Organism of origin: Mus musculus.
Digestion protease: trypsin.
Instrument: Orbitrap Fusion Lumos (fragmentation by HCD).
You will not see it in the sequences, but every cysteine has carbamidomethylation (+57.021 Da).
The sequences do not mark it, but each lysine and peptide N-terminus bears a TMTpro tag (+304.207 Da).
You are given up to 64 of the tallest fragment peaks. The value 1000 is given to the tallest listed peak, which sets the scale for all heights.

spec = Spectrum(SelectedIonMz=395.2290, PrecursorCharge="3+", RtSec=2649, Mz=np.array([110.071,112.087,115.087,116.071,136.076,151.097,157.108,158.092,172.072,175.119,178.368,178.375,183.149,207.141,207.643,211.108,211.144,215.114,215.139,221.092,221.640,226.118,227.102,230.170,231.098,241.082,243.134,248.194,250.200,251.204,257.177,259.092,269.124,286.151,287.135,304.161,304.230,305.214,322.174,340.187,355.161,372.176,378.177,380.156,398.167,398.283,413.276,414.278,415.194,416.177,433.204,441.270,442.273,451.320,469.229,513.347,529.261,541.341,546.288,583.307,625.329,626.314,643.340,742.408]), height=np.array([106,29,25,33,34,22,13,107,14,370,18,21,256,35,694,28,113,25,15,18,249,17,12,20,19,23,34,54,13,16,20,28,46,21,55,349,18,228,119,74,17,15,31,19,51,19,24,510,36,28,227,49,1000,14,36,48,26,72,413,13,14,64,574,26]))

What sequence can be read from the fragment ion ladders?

Precursor: m/z 395.2290; charge: 3+; neutral mass: 1182.665 Da.

Series: y; read from: C-terminus; start: water plus a proton (19.018):
y1 175.119: +156.101 = R
y2 304.161: +129.042 = E
y3 433.204: +129.043 = E
y4 546.288: +113.084 = L/I
y5 643.340: +97.052 = P
y6 742.408: +99.068 = V
Beyond the last y ion, up to the whole peptide (MH+): 441.26 = H with the terminal +304.21

Take a proton (1.007) as the start and read the b series from the N-terminus:
b1 442.273: +441.266 = H with the terminal +304.21
b2 541.341: +99.068 = V

The peptide matched here is HVPLEER; its mass is calculated as 1182.668 Da. Telling L from I takes more than these masses.

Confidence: 99%
Peak assignments: 110.071 -> H immonium; 112.087 -> R-NH3 immonium; 157.108 -> y1-H2O; 158.092 -> y1-NH3; 175.119 -> y1; 183.149 -> int(PL-CO); 211.144 -> int(PL); 215.139 -> int(LE-CO); 221.640 -> b1^2+; 231.098 -> int(EE-CO); 241.082 -> int(EE-H2O); 243.134 -> int(LE); 259.092 -> int(EE); 286.151 -> y2-H2O; 287.135 -> y2-NH3; 304.161 -> y2; 305.214 -> whole tag; 322.174 -> y5^2+; 340.187 -> int(PLE); 372.176 -> int(LEE); 414.278 -> a1; 415.194 -> y3-H2O; 416.177 -> y3-NH3; 433.204 -> y3; 442.273 -> b1; 469.229 -> int(PLEE); 513.347 -> a2; 529.261 -> y4-NH3; 541.341 -> b2; 546.288 -> y4; 625.329 -> y5-H2O; 626.314 -> y5-NH3; 643.340 -> y5; 742.408 -> y6